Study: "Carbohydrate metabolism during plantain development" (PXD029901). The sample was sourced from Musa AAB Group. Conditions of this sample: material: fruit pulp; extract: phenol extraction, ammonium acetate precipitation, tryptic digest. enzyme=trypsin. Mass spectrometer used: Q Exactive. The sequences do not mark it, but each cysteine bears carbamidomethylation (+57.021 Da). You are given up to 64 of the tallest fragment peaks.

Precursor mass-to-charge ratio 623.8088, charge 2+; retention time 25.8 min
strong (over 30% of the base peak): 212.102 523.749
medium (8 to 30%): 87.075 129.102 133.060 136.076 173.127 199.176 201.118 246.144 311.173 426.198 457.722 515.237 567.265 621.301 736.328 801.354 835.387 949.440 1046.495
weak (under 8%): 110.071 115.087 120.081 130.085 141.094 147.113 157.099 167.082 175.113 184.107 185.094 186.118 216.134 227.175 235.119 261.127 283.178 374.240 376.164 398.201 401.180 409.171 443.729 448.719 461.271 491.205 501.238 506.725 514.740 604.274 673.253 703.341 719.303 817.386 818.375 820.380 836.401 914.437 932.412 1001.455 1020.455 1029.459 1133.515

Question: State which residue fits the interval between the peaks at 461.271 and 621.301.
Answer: It works out to 160.030, which fits cysteine (C) with carbamidomethylation (residue mass 160.031).

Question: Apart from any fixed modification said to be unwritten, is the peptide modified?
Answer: No.

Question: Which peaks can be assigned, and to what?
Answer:
133.060 → y1 +N
246.144 → y2 +I
374.240 → y3 +K
461.271 → y4 +S
621.301 → y5 +C
736.328 → y6 +D
949.440 → y8 +NV
1046.495 → y9 +P
523.749 → y9++
1133.515 → y10 +S
567.265 → y10++
501.238 → b9++
604.274 → y5-NH3
719.303 → y6-NH3
817.386 → y7-H2O
818.375 → y7-NH3
932.412 → y8-NH3
1029.459 → y9-NH3
514.740 → y9-H2O++
515.237 → y9-NH3++
173.127 → a2
184.107 → PN-CO internal
212.102 → PN internal
216.134 → SK internal
311.173 → PNV internal
376.164 → CSK internal
398.201 → SPNV internal
426.198 → PNVD internal

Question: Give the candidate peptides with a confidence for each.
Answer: ISPNVDCSKIN [0.99]

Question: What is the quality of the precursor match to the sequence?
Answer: m/z (calc) = 623.8084; error = +0.6 ppm.

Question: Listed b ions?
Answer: b9.

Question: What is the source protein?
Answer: Non-specific lipid-transfer protein (GSMUA_123300.1, A0A804IQP6, Musa acuminata), residues 109 to 119 (other genes whose proteins hold it: 4).

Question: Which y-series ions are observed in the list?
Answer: y1, y2, y3, y4, y5, y6, y8, y9 and y10.